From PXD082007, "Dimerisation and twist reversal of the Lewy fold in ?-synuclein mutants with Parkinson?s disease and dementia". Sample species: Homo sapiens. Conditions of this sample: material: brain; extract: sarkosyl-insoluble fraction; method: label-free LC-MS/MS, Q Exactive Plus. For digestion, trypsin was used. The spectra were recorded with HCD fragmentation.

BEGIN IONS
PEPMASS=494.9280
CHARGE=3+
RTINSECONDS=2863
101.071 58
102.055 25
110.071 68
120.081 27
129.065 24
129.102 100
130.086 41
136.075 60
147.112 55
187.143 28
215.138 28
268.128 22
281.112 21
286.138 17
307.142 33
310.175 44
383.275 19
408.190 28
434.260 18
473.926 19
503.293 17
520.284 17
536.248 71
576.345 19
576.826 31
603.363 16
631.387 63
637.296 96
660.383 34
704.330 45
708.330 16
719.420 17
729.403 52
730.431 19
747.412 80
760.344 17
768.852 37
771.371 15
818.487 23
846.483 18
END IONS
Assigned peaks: 147.112 [y1], 307.142 [y2], 408.190 [y3], 536.248 [y5], 637.296 [y6], 383.275 [b3], 603.363 [b5], 660.383 [b6], 747.412 [b7], 846.483 [b8], 129.102 [y1-18], 130.086 [y1-17], 729.403 [b7-18], 719.420 [a7], 818.487 [a8], 101.071 [int GA-28], 129.065 [int GA], 136.075 [Imm-Y]
Best hit: RIIYGGSVTGATC(+57.02)K
ID confidence: 0.99
Not ruled out: none
Chemical formula: C63H107N19O20S
Precursor mass error: -2.6 ppm
Bonds covered: 9 of 13
Source protein: Triosephosphate isomerase (TPI1, P60174)
Organism: Homo sapiens
Measured neutral mass: 1481.762 Da
Residues whose order the peaks leave open: R1-I3, Y4-G5, G10-A11